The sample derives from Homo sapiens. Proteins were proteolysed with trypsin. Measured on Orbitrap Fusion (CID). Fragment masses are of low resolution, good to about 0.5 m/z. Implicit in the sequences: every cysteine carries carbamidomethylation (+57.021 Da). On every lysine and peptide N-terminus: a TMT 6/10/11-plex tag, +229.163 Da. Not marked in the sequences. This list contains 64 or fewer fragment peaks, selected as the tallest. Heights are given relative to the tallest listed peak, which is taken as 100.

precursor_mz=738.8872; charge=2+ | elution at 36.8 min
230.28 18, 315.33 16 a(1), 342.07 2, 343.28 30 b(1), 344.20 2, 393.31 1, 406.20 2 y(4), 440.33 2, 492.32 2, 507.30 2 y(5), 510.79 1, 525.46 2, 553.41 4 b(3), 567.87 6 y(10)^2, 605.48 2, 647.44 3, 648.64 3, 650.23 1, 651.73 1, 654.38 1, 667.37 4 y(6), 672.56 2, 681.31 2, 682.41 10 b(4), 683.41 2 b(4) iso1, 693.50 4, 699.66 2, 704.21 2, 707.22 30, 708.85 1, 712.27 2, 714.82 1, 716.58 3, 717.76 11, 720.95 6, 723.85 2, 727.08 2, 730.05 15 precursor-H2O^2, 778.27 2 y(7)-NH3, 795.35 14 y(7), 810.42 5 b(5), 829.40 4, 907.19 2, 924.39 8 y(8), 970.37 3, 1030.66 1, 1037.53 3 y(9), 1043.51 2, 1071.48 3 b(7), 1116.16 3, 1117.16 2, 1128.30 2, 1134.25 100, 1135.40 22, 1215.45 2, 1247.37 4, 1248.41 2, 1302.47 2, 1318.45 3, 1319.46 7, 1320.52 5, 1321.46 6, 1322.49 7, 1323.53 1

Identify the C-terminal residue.
R = arginine.

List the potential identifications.
LPLEQCTGSSR
Match probability: 99%

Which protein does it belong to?
Cadherin EGF LAG seven-pass G-type receptor 2 (CELSR2, Q9HCU4), residues 2856 to 2866.

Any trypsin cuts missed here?
It has none.

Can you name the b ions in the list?
b1, b3, b4, b5 and b7.

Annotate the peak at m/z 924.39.
m/z 924.39 is identified as y(8), representing the last 8 residues (EQCTGSSR), charge 1+.